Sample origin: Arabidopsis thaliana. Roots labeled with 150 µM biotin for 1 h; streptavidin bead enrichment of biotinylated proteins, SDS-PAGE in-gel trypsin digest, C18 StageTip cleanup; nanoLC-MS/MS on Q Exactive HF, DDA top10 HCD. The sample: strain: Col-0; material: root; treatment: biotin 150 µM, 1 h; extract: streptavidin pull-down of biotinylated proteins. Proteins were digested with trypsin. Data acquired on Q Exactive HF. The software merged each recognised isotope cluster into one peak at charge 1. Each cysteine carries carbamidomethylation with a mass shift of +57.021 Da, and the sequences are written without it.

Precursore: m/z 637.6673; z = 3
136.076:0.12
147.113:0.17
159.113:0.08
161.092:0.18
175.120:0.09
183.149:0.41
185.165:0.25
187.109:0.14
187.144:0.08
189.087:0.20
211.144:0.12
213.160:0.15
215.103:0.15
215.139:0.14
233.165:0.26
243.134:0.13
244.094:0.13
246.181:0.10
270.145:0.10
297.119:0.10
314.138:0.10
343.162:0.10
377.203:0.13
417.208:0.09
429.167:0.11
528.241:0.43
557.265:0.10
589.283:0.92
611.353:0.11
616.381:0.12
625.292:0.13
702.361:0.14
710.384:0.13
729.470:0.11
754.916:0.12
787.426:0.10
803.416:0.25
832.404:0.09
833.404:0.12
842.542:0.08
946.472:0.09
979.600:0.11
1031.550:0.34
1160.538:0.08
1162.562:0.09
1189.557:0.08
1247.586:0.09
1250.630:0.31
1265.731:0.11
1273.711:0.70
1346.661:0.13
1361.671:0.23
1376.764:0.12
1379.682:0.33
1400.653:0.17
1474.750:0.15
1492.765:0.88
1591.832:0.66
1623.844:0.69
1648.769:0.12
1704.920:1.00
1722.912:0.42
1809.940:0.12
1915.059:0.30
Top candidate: TSVDDQASQHLLSLLQR, probability 99%
Mods: none; Elemental formula: C80H135N25O29; Mass error: -3.0 ppm; Explained intensity: 28%
Assigned peaks: a2 (161.092); y1 (175.120); b2 (189.087); b3-H2O (270.145); y5 (616.381); y6 (729.470); y13^2 (754.916); y14-H2O^2 (803.416); y7 (842.542); y8 (979.600); y11 (1265.731); y12-NH3 (1376.764); y14 (1623.844); y15-H2O (1704.920); y15 (1722.912); y16 (1809.940)